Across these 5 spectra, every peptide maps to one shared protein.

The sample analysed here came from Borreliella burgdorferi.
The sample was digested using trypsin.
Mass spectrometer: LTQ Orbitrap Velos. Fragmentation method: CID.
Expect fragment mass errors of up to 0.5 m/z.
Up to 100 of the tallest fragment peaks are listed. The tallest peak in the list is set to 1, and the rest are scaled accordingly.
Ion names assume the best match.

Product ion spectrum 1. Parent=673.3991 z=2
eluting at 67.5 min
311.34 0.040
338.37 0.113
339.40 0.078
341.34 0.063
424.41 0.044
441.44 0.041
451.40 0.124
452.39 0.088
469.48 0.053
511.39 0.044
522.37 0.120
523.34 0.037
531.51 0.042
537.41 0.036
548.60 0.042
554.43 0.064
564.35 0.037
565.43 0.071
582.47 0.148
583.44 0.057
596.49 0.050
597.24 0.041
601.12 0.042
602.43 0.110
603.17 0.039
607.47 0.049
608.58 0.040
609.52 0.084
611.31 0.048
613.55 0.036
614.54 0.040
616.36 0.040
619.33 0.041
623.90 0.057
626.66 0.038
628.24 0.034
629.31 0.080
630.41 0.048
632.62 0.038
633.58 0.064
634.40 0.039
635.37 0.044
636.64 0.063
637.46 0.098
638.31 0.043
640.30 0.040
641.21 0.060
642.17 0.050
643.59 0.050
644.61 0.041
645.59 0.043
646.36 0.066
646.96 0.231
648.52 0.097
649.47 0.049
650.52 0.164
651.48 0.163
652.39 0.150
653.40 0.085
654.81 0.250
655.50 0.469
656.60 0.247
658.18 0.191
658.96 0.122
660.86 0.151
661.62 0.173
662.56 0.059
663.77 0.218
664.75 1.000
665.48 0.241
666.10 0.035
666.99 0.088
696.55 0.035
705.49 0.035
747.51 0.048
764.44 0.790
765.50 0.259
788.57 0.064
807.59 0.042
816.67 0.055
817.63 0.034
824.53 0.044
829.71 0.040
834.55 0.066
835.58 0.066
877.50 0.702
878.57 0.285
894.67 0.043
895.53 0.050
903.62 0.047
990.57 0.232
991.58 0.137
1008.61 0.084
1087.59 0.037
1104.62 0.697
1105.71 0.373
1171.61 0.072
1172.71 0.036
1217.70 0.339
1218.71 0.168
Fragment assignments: 522.37 y4, 650.52 y5 +Q, 764.44 y6 +N, 877.50 y7 +I, 990.57 y8 +L, 1104.62 y9 +N, 1217.70 y10 +L, 609.52 y10^2, 469.48 b4, 582.47 b5 +I, 696.55 b6 +N, 824.53 b7 +Q, 895.53 b8 +A, 1008.61 b9 +L, 1171.61 b10 +Y, 1087.59 y9-NH3, 564.35 b5-H2O, 565.43 b5-NH3, 807.59 b7-NH3, 554.43 a5, 338.37 b3-H2O or y2, 451.40 b4-H2O or y3, 664.75 parent-H2O^2, 523.34 y4+i, 583.44 b5+i, 765.50 y6+i, 1105.71 y9+i, 1172.71 b10+i, 1218.71 y10+i
Leading candidate: KLNLINQALYR (confident)

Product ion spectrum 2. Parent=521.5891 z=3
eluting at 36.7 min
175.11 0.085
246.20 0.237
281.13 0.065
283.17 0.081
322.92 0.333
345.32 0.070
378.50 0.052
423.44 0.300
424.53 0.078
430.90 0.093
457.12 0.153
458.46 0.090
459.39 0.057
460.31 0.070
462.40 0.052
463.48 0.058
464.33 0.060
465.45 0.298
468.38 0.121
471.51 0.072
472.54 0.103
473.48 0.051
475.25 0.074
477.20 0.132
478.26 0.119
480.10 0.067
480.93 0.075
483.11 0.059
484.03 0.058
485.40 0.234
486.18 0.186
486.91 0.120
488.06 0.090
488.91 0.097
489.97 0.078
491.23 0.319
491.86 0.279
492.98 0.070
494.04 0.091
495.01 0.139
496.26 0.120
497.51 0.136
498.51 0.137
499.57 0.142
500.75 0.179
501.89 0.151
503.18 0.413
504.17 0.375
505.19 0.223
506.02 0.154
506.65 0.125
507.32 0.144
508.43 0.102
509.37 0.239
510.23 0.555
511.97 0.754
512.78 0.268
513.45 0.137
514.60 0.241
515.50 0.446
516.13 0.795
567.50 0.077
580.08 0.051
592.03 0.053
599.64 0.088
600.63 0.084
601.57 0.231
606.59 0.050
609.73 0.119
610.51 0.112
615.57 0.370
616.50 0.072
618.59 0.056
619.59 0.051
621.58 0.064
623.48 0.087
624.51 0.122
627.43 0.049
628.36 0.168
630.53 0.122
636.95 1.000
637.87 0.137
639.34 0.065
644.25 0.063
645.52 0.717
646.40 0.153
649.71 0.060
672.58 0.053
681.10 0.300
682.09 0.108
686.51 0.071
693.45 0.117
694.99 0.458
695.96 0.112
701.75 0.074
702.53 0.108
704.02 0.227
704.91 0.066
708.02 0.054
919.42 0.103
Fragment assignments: 175.11 y1 +R, 644.25 y5, 322.92 y5^2, 465.45 y7^2 +RE, 609.73 y9^2 +C[+57.0215]E, 645.52 y10^2 +A, 345.32 b3 +C[+57.0215]LA, 919.42 b7, 630.53 b10^2 +IAR, 694.99 b11^2 +E, 246.20 a2, 515.50 parent-H2O^3
Leading candidate: C[+57.0215]LAC[+57.0215]EREIARER (confident)

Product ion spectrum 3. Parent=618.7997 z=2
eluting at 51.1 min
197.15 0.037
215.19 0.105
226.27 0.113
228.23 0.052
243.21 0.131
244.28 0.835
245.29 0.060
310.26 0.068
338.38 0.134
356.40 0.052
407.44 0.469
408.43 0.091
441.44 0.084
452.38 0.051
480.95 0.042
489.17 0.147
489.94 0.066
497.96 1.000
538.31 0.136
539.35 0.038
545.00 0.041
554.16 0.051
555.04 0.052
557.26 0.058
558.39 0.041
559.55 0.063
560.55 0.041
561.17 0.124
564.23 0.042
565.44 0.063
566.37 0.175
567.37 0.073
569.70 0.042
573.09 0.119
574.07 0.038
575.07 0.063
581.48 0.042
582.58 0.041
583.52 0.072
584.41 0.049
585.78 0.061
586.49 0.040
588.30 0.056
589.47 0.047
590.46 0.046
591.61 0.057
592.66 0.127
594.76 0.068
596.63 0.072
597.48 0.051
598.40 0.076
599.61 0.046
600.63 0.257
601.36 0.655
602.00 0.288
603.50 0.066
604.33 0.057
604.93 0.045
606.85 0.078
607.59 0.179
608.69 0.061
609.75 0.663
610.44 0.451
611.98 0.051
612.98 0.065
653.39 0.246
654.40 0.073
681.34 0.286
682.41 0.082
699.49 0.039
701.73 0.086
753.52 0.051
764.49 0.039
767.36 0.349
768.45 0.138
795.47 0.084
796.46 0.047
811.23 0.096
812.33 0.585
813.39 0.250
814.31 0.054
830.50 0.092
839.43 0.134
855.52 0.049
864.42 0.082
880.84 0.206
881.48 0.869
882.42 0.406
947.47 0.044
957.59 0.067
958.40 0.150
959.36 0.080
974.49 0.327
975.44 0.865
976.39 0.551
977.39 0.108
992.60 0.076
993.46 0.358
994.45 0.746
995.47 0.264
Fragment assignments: 244.28 y2 +PK, 407.44 y3 +Y, 538.31 y4 +M, 653.39 y5 +D, 767.36 y6 +N, 881.48 y7 +N, 441.44 y7^2, 994.45 y8 +I, 497.96 y8^2, 243.21 b2 +EI, 356.40 b3 +I, 699.49 b6 +NND, 830.50 b7 +M, 993.46 b8 +Y, 226.27 y2-H2O, 864.42 y7-NH3, 338.38 b3-H2O, 452.38 b4-H2O, 566.37 b5-H2O, 681.34 b6-H2O, 975.44 b8-H2O, 215.19 a2, 609.75 parent-H2O^2, 408.43 y3+i, 539.35 y4+i, 654.40 y5+i, 768.45 y6+i, 882.42 y7+i, 976.39 b8-H2O+i, 995.47 y8+i
Leading candidate: EIINNDMYPK (confident)

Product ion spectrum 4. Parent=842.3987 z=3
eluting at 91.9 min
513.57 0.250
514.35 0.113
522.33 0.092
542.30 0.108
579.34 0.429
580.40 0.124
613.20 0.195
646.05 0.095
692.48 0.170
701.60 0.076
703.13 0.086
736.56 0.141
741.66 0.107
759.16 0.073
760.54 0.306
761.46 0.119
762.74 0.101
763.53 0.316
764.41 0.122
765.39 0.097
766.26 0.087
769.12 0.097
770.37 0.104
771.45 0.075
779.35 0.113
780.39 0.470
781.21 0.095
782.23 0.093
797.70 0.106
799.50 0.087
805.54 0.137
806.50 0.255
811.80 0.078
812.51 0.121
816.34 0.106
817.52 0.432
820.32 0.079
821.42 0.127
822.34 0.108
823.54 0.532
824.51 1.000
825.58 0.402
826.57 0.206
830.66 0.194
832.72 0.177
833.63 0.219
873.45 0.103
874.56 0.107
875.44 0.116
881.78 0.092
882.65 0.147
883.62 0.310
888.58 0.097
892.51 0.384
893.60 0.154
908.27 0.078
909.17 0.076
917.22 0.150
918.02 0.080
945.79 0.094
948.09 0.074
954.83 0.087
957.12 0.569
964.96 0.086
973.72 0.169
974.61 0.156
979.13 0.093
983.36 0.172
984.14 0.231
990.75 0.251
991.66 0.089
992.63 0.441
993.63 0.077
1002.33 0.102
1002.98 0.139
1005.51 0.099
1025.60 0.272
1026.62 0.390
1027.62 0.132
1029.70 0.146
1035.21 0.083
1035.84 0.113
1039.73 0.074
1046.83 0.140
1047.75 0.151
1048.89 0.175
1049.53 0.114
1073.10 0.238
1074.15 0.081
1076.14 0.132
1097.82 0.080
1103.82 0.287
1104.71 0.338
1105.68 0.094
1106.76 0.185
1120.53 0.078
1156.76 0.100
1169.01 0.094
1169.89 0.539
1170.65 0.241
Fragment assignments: 522.33 y4, 579.34 y5 +G, 692.48 y6 +L, 763.53 y7 +A, 892.51 y8 +E, 1005.51 y9 +L, 646.05 y12^2 +GNN, 769.12 y14^2 +MD, 883.62 y16^2 +DN, 957.12 y17^2 +F, 992.63 y18^2 +A, 1106.76 y20^2 +DI, 542.30 b5, 760.54 b7 +AF, 875.44 b8 +D, 1120.53 b10 +NM, 817.52 b15^2, 1076.14 b20^2, 948.09 y17-H2O^2, 580.40 y5+i, 761.46 b7+i, 764.41 y7+i, 893.60 y8+i
Leading candidate: DVVDIAFDNMDGNNLEALGFVEK (confident)

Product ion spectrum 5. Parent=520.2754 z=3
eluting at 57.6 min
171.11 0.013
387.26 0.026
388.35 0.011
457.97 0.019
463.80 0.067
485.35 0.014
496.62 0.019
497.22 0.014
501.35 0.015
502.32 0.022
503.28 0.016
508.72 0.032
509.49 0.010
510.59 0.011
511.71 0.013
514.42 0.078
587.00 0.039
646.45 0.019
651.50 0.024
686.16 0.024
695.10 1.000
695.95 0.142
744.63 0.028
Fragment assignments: 651.50 y10^2, 695.10 y11^2 +S, 463.80 y11^3, 744.63 y12^2 +V, 387.26 b4, 514.42 parent-H2O^3
Leading candidate: AVSEHEFIEEIKK (confident)

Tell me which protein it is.
DnaK suppressor, putative (BB_0168, O51190).

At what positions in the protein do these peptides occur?
AVSEHEFIEEIKK (4-16), EIINNDMYPK (38-47), DVVDIAFDNMDGNNLEALGFVEK (48-70), KLNLINQALYR (72-82), CLACEREIARER (91-102).

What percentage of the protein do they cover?
69 out of 125 residues (55%).